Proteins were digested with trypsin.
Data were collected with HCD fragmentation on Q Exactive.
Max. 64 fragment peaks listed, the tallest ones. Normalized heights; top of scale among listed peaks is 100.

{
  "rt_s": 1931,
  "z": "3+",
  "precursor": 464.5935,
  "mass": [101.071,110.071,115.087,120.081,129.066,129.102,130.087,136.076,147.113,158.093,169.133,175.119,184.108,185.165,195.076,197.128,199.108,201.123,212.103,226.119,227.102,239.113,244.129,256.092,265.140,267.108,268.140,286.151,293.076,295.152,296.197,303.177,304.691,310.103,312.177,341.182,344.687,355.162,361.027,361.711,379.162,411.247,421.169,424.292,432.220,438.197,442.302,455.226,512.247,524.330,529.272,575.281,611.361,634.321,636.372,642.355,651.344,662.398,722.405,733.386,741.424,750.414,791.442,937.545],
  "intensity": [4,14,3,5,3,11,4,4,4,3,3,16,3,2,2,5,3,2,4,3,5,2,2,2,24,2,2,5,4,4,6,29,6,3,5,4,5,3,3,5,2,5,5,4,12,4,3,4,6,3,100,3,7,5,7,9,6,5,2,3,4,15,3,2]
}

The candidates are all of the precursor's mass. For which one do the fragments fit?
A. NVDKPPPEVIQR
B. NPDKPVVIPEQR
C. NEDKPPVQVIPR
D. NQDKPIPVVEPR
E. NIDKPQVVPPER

The peptide is NPDKPVVIPEQR (B). Looking at matched b and y ions, we get 4 for A, 12 for B, 1 for C, 1 for D and 1 for E.

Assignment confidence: 0.99
Peak assignments:
mz,ion
175.119,y1 +R
303.177,y2 +Q
432.220,y3 +E
529.272,y4 +P
265.140,y4^2+
642.355,y5 +I
741.424,y6 +V
937.545,y8 +PV
212.103,b2 +NP
455.226,b4 +DK
651.344,b6 +PV
750.414,b7 +V
158.093,y1-NH3
286.151,y2-NH3
512.247,y4-NH3
195.076,b2-NH3
310.103,b3-NH3
438.197,b4-NH3
634.321,b6-NH3
733.386,b7-NH3
184.108,a2
169.133,internal-PV-CO
197.128,internal-PV
199.108,internal-PE-CO
227.102,internal-PE
244.129,internal-DK
296.197,internal-PVV
341.182,internal-PDK
355.162,internal-PEQ
424.292,internal-KPVV
636.372,internal-PDKPVV
101.071,Imm-Q